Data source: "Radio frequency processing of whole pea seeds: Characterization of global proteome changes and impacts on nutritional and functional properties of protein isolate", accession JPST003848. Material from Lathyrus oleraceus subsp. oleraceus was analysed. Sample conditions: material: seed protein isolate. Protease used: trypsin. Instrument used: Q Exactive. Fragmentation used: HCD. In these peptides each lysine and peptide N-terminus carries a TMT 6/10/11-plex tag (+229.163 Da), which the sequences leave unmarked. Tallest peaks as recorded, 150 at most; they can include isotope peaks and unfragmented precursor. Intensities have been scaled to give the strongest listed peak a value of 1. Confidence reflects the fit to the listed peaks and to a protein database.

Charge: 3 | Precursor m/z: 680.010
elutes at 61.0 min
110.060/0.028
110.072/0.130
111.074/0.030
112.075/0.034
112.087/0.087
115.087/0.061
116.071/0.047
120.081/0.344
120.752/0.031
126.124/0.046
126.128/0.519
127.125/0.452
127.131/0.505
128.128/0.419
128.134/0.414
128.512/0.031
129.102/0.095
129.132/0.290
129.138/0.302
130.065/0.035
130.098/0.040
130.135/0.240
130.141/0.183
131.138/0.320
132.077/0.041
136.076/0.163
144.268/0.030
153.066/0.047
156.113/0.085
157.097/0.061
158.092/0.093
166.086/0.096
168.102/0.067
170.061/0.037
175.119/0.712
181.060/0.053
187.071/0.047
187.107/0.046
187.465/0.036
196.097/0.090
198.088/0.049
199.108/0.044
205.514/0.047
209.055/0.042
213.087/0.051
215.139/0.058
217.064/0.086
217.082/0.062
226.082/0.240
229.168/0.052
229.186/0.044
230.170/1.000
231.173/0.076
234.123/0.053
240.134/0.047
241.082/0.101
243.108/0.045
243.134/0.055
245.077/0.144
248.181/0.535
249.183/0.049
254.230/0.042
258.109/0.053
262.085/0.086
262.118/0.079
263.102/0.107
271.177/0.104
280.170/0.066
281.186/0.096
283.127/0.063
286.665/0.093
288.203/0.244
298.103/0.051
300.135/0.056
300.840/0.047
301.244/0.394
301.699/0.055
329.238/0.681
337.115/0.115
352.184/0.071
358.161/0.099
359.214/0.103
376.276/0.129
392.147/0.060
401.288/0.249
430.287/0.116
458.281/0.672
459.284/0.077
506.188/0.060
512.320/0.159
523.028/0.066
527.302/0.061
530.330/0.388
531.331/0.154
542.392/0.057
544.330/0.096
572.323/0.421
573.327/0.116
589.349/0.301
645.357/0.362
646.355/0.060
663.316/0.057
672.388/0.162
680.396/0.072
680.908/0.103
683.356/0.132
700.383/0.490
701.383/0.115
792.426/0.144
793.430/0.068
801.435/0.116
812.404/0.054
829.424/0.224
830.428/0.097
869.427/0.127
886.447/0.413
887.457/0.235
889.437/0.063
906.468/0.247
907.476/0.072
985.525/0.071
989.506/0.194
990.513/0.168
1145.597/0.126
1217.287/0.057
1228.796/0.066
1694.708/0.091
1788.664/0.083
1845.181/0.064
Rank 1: VENQEGVM(+15.99)NFDEILR, probability 99%
Modified residues: oxidation on M8 | Formula: C84[13C]4H141N22[15N]O30S | Share of listed intensity explained: 75% | Bond coverage: 13 of 14 | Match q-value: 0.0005 | Taxon: Pisum sativum | Neutral mass: 2037.008 Da
Peak assignments: 112.087 is immonium R-NH3, 120.081 is immonium F, 126.124 is reporter ion, 126.128 is reporter ion, 127.125 is reporter ion, 127.131 is reporter ion, 128.128 is reporter ion, 128.134 is reporter ion, 129.102 is internal GV-CO, 129.132 is reporter ion, 129.138 is reporter ion, 130.135 is reporter ion, 130.141 is reporter ion, 131.138 is reporter ion, 157.097 is internal GV, 158.092 is y1-NH3, 175.119 is y1, 187.071 is internal EG, 215.139 is internal EI-CO, 217.082 is internal DE-CO, 230.170 is cleaved tag, 231.173 is cleaved tag 13C, 234.123 is internal NF-CO, 243.108 is internal NQ, 243.134 is internal EI, 245.077 is internal DE, 258.109 is internal QE, 262.085 is internal M(+15.99)N, 262.118 is internal NF, 263.102 is internal FD, 271.177 is y2-NH3, 288.203 is y2, 301.244 is a1, 329.238 is b1, 358.161 is internal DEI, 392.147 is internal FDE, 401.288 is y3, 430.287 is a2, 458.281 is b2, 459.284 is b2 13C, 506.188 is internal NFDE, 512.320 is y4-H2O, 530.330 is y4, 531.331 is y4 13C, 544.330 is a3, 572.323 is b3, 573.327 is b3 13C, 645.357 is y5, 646.355 is y5 13C, 672.388 is a4, 683.356 is b4-NH3, 700.383 is b4, 701.383 is b4 13C, 792.426 is y6, 793.430 is y6 13C, 801.435 is a5, 812.404 is b5-NH3, 829.424 is b5, 830.428 is b5 13C, 869.427 is b6-NH3, 886.447 is b6, 887.457 is b6 13C, 889.437 is y7-NH3, 906.468 is y7, 907.476 is y7 13C, 989.506 is y8-CH4SO, 990.513 is y8-CH4SO 13C, 1145.597 is y10-CH4SO